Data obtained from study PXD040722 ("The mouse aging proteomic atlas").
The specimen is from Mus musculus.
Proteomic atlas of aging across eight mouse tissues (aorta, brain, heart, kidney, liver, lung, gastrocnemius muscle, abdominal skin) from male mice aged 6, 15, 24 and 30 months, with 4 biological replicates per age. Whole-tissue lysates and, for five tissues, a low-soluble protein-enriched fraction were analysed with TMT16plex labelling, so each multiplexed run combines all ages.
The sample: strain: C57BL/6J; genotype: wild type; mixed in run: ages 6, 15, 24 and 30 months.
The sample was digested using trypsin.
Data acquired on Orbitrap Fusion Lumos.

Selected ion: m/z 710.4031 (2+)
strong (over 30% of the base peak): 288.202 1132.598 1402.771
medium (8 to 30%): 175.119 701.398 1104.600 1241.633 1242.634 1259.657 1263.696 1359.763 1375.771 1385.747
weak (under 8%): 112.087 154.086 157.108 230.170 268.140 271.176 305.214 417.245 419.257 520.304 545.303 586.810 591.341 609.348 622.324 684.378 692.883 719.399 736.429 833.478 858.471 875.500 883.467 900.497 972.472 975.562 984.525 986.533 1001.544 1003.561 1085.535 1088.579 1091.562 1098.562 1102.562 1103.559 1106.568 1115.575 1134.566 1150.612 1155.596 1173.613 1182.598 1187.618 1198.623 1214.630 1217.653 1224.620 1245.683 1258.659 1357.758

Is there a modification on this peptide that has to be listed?
Yep: a TMTpro tag on the N-terminus.

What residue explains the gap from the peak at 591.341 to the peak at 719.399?
The gap comes to 128.058. The residue that fits is glutamine (Q), residue mass 128.059.

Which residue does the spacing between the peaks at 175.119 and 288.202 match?
Observed difference: 113.083. Matching residue: leucine or isoleucine (L/I). Residue mass: 113.084.

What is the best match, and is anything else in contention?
{"(+304.21)-NTAQRQEIR": "very strong, 99%"}

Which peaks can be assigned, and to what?
y1 at 175.119 | y2 at 288.202 | y3 at 417.245 | y4 at 545.303 | y5 at 701.398 | y7 at 900.497 | y8 at 1001.544 | b1 at 419.257 | b2 at 520.304 | b3 at 591.341 | b4 at 719.399 | b5 at 875.500 | b6 at 1003.561 | b7 at 1132.598 | b8 at 1245.683 | y1-H2O at 157.108 | y2-NH3 at 271.176 | y5-NH3 at 684.378 | y7-NH3 at 883.467 | y8-NH3 at 984.525 | b5-NH3 at 858.471 | b6-NH3 at 986.533 | b7-NH3 at 1115.575 | a6 at 975.562 | a7 at 1104.600 | imm. R-NH3 at 112.087 | cleaved tag at 305.214

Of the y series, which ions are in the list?
y1, y2, y3, y4, y5, y7 and y8.

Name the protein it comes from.
Annexin A4 (Anxa4, P97429), residues 45 to 53.

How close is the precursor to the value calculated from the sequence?
Computed m/z 710.4030, giving +0.1 ppm error.